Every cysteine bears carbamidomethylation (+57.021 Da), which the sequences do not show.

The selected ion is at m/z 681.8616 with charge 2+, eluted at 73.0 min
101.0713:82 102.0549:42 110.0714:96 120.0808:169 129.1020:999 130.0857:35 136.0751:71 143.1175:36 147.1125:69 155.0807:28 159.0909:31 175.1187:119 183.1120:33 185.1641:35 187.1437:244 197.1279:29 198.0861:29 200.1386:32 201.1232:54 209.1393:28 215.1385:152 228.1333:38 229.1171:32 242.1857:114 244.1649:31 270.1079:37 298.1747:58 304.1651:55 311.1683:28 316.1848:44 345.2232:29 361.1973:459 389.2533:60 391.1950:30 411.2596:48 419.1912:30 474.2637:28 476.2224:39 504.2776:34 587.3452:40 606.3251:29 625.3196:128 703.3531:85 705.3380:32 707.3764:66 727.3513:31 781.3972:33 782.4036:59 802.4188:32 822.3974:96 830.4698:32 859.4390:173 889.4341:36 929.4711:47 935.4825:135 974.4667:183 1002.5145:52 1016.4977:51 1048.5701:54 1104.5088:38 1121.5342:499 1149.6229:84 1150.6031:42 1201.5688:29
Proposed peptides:
#1 IKFDGVNIDWR [99%]
Elemental formula: C63H95N17O17; Error: -0.4 ppm; Backbone bonds with an ion: 9 of 10; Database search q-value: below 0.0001; Protein match: GH18 domain-containing protein (100117036, A0A7M7G3R0); Location: 175-185; Protein's organism: Nasonia vitripennis; Order not fixed by the main ion series: N7-I8
Labelled peaks: 120.0808 imm(F), 159.0909 imm(W), 175.1187 y1, 242.1857 b2, 361.1973 y2, 389.2533 b3, 391.1950 int(KFD), 419.1912 int(FDGV), 476.2224 y3, 504.2776 b4, 625.3196 y10²⁺, 703.3531 y5, 802.4188 y6, 859.4390 y7, 974.4667 y8, 1002.5145 b9, 1104.5088 y9-NH3, 1121.5342 y9
Further peaks fit a co-eluting peptide: TLTIIDTGIGMTK [z=2] - 147.1125 y1, 215.1385 b2, 316.1848 b3, 606.3251 y6, 707.3764 y7, 822.3974 y8, 935.4825 y9, 1048.5701 y10, 1149.6229 y11

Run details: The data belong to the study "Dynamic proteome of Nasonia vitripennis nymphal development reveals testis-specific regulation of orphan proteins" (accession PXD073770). The analysed material came from Nasonia vitripennis. Cleavage enzyme: trypsin. Note that the instrument was Q Exactive HF.